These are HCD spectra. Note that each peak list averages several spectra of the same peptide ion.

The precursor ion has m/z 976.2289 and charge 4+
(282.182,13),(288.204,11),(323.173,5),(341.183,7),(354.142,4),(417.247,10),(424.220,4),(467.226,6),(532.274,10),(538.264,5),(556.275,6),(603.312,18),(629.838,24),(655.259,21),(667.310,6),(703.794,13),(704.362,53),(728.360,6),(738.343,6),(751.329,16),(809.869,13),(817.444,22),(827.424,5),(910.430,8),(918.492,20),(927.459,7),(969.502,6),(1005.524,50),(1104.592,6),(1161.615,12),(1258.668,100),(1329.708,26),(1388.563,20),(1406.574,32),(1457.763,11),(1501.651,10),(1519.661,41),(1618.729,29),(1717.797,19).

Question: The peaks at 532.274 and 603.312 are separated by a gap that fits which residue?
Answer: Measured gap 71.038 versus residue mass 71.037: a match to alanine (A).

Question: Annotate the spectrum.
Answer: y12 (1258.668) | y6 (704.362) | y9 (1005.524) | b14 (1519.661) | b13 (1406.574) | b15 (1618.729) | y13 (1329.708) | y12++ (629.838) | y7 (817.444) | b6 (655.259) | y8 (918.492) | b13-H2O (1388.563) | b16 (1717.797) | y5 (603.312) | b14-H2O++ (751.329) | b15++ (809.869) | b13++ (703.794) | y11 (1161.615) | y2 (288.204) | y14 (1457.763) | b14-H2O (1501.651) | y4 (532.274) | y3 (417.247) | int(PGVS) (341.183) | y10 (1104.592)

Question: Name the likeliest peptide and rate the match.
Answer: Q(-17.03)EPTDTPVSHDDTIVVTAAEQNLQAPGVSTITADEIR (prob. 99%)

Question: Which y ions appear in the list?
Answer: y2, y3, y4, y5, y6, y7, y8, y9, y10, y11, y12, y13 and y14.

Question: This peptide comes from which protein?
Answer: Ferrienterobactin receptor (fepA, P05825), residues 23 to 59.

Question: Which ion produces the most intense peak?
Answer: m/z 1258.668 represents y12, namely the last 12 residues (PGVSTITADEIR), charge 1+.

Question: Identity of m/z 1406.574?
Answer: Peak m/z 1406.574 -> b13: the first 13 residues (QEPTDTPVSHDDT), charge 1+.